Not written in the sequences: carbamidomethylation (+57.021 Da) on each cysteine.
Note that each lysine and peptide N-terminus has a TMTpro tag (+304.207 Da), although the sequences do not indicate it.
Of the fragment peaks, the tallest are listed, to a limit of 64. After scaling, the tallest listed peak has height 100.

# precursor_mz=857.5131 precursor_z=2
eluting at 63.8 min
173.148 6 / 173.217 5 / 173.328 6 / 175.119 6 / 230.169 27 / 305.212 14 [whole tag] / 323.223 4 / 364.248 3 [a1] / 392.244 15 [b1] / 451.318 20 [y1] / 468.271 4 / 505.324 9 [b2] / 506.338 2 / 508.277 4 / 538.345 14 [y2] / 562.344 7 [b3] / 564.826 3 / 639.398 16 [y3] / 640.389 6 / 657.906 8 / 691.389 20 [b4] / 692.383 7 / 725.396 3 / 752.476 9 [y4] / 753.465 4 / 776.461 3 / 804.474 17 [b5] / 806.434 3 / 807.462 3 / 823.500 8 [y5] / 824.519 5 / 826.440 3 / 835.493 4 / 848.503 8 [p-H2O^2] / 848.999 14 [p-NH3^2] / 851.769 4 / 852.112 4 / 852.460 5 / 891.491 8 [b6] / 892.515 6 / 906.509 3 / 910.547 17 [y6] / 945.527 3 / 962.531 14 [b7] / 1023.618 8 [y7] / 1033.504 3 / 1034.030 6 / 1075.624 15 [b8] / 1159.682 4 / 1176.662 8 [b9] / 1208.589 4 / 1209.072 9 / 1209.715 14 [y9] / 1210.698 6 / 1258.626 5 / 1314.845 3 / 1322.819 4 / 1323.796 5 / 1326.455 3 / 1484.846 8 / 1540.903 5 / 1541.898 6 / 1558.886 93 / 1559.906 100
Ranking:
  SLGEISALTSK [0.99]
PTMs: only the fixed ones | Error: -3.1 ppm | Matched intensity: 39% | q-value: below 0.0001 | Stretches of unproven order: none

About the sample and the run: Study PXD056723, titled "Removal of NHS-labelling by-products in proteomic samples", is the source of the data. The study's record names Homo sapiens and Bos taurus. Sample details: strain: Expi293; material: cell line tryptic peptides; treatment: Tris quench. Protease for the digest: trypsin. Acquisition details: instrument Orbitrap Ascend, fragmentation HCD.